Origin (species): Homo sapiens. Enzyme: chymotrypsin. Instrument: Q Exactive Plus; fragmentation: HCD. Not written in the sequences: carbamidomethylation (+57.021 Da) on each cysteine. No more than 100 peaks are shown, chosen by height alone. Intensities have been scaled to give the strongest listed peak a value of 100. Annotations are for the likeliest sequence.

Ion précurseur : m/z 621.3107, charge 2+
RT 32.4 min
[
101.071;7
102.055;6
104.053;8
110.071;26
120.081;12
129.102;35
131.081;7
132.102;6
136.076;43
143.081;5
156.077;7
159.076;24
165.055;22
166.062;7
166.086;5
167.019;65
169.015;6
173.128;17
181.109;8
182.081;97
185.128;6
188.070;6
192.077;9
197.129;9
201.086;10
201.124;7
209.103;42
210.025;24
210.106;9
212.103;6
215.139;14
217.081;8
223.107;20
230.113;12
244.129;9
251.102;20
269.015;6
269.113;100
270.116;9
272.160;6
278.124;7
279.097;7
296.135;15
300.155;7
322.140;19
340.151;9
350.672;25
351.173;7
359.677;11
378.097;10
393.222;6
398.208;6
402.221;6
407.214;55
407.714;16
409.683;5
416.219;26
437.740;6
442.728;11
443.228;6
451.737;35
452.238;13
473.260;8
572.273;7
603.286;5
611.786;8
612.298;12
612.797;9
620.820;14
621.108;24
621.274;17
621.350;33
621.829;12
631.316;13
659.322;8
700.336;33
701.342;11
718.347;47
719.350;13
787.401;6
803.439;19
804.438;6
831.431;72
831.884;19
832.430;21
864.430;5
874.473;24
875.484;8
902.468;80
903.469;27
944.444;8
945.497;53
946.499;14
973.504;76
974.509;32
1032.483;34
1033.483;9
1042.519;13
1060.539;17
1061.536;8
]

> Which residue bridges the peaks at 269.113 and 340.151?
The two peaks differ by 71.038; this matches alanine (A), residue mass 71.037.

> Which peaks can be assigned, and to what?
101.071: immonium Q | 131.081: internal-SA-CO | 136.076: immonium Y | 143.081: internal-AA | 159.076: internal-SA | 173.128: internal-SL-CO | 182.081: y1 | 185.128: internal-LA | 201.124: internal-SL | 212.103: internal-TQ-H2O | 230.113: internal-TQ | 251.102: y2-H2O | 269.113: y2 | 270.116: y2 isotope | 272.160: internal-ASL | 322.140: y3-H2O | 340.151: y3 | 350.672: b7-H2O 2+ | 351.173: b7-H2O 2+ isotope | 359.677: b7 2+ | 407.214: b8-H2O 2+ | 407.714: b8-H2O 2+ isotope | 416.219: b8 2+ | 442.728: b9-H2O 2+ | 443.228: b9-H2O 2+ isotope | 451.737: b9 2+ | 452.238: b9 2+ isotope | 612.298: p-H2O 2+ | 612.797: p-H2O 2+ isotope | 631.316: b6 | 700.336: b7-H2O | 701.342: b7-H2O isotope | 718.347: b7 | 719.350: b7 isotope | 803.439: a8 | 804.438: a8 isotope | 831.431: b8 | 832.430: b8 isotope | 874.473: a9 | 875.484: a9 isotope | 902.468: b9 | 903.469: b9 isotope | 973.504: b10 | 974.509: b10 isotope | 1042.519: b11-H2O | 1060.539: b11 | 1061.536: b11 isotope

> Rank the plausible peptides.
- RTQSSASLAASY | 99%

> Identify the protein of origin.
RNA-binding protein 14 (RBM14, Q96PK6), residues 517 to 528.

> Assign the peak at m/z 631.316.
The signal at m/z 631.316 corresponds to b6, namely the first 6 residues (RTQSSA), charge 1+.

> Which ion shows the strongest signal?
Peak m/z 269.113 -> y2: the last 2 residues (SY), charge 1+.